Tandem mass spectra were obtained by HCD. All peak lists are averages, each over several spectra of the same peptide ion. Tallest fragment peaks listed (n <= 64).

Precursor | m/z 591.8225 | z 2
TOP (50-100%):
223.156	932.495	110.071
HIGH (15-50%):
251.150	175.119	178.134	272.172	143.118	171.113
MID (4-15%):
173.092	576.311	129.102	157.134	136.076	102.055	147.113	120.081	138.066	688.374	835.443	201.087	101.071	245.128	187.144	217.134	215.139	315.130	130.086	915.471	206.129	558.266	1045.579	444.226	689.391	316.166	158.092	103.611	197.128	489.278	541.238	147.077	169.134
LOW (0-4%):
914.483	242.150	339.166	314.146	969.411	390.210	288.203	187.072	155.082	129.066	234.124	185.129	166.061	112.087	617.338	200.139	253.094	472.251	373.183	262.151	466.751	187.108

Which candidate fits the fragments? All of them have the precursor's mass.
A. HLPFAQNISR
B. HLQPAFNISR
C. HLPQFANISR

A, sequence HLPFAQNISR. Matching the b and y ions to the spectrum gives 10 for A, 7 for B and 8 for C.

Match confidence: almost certain
Peak annotations:
  223.156 a2
  932.495 y8
  110.071 imm(H)
  251.150 b2
  175.119 y1
  120.081 imm(F)
  688.374 y6
  835.443 y7
  101.071 imm(Q)
  245.128 y2-NH3
  915.471 y8-NH3
  558.266 internal PFAQN
  1045.579 y9
  444.226 internal PFAQ
  316.166 internal PFA
  158.092 y1-NH3
  489.278 y4
  914.483 y8-H2O
  314.146 internal AQN
  112.087 imm(R-NH3)
  617.338 y5
  472.251 y4-NH3
  262.151 y2
  466.751 y8(2+)